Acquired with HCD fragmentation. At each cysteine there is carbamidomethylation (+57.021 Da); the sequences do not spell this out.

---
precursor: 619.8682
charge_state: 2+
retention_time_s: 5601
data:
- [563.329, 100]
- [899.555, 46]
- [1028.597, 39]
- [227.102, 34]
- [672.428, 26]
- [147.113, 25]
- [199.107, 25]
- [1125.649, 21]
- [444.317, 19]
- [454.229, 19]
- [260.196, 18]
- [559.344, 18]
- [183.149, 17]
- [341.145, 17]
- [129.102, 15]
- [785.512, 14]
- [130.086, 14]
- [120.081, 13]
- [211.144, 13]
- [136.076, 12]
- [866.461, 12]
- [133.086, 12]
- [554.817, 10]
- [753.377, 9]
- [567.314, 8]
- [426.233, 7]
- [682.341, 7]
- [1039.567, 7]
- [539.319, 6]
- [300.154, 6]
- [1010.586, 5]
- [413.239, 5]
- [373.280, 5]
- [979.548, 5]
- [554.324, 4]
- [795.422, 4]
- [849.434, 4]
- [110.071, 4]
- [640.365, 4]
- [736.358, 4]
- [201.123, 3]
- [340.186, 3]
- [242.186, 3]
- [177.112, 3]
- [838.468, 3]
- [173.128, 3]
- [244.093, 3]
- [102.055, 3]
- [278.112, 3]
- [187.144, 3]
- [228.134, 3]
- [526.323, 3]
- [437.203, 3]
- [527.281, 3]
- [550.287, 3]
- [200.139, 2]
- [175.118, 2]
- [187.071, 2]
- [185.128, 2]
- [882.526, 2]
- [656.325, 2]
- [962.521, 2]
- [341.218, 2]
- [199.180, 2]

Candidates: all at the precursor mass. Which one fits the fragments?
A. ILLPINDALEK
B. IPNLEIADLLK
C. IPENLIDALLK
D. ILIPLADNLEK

(C)
Ion matches (b and y): 3 for A, 12 for B, 18 for C and 3 for D.

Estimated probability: 0.99
Annotated peaks: E immonium = 102.055, y1-H2O = 129.102, y1-NH3 = 130.086, y1 = 147.113, a2 = 183.149, AL internal = 185.128, DA internal = 187.071, PE-CO internal = 199.107, NL-CO internal = 200.139, b2 = 211.144, PE internal = 227.102, NL internal = 228.134, y2-H2O = 242.186, EN internal = 244.093, y2 = 260.196, IDA internal = 300.154, b3 = 340.186, PEN internal = 341.145, NLI internal = 341.218, y3 = 373.280, LIDA internal = 413.239, a4 = 426.233, b4-NH3 = 437.203, y4 = 444.317, b4 = 454.229, a5 = 539.319, b5-NH3 = 550.287, y10-H2O++ = 554.324, y10-NH3++ = 554.817, y5 = 559.344, y10++ = 563.329, b5 = 567.314, y6 = 672.428, PENLID internal = 682.341, y7 = 785.512, b7 = 795.422, a8 = 838.468, b8-NH3 = 849.434, b8 = 866.461, y8-NH3 = 882.526, y8 = 899.555, b9-NH3 = 962.521, b9 = 979.548, y9-H2O = 1010.586, y9 = 1028.597, y10 = 1125.649